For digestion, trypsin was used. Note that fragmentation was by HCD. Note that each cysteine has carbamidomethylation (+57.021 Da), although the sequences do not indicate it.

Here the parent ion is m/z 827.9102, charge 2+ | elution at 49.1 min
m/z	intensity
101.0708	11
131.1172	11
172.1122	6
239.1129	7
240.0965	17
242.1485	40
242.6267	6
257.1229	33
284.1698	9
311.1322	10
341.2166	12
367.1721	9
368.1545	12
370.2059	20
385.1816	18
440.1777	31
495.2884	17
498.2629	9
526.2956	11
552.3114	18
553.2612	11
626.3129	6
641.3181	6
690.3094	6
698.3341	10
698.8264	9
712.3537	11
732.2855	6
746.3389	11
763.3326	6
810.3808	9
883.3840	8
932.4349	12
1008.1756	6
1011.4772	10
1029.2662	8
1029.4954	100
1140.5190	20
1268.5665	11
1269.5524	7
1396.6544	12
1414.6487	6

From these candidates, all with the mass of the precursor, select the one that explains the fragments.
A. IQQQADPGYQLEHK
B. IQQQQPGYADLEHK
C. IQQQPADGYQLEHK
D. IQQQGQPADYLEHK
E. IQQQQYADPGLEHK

B fits best. b and y ions with a match: 5 for A, 9 for B, 5 for C, 5 for D and 6 for E.

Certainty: firm
Matched peaks: y9+ at 1029.4954 | b2+ at 242.1485 | QQ internal at 257.1229 | b3+ at 370.2059 | y10-NH3+ at 1140.5190 | QQQ internal at 385.1816 | y12-NH3+ at 1396.6544 | y8+ at 932.4349 | y6+ at 712.3537 | b13-NH3++ at 746.3389 | y4+ at 526.2956 | Q immonium at 101.0708 | y11-NH3+ at 1268.5665 | y12-H2O++ at 698.3341 | y9-H2O+ at 1011.4772 | y2+ at 284.1698 | y12-NH3++ at 698.8264 | b4+ at 498.2629 | y5+ at 641.3181